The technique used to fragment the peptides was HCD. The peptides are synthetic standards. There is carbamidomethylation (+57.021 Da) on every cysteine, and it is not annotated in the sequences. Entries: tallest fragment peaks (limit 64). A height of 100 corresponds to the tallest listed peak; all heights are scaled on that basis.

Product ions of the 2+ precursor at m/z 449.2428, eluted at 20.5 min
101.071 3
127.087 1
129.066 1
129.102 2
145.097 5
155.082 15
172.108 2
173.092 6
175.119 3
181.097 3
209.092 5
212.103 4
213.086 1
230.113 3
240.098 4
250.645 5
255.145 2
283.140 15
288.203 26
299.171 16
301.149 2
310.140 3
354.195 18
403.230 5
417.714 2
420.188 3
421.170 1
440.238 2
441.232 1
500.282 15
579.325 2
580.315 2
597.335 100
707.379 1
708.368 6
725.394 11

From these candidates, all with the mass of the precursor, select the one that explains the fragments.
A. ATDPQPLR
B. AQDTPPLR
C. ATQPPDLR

Answer: C (ATQPPDLR). The counts of b and y ions that match are 4 for A, 2 for B and 10 for C.

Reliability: near certain
Interpreted peaks: immonium Q at 101.071; a(2) at 145.097; b(2)-H2O at 155.082; b(2) at 173.092; y(1) at 175.119; int TQ-H2O at 212.103; int PD at 213.086; int TQ at 230.113; y(4)^2 at 250.645; b(3)-H2O at 283.140; y(2) at 288.203; y(5)^2 at 299.171; b(3) at 301.149; int PPD at 310.140; y(6)-H2O^2 at 354.195; y(3) at 403.230; precursor-H2O^2 at 440.238; y(4) at 500.282; y(5)-H2O at 579.325; y(5) at 597.335; y(6)-H2O at 707.379; y(6)-NH3 at 708.368; y(6) at 725.394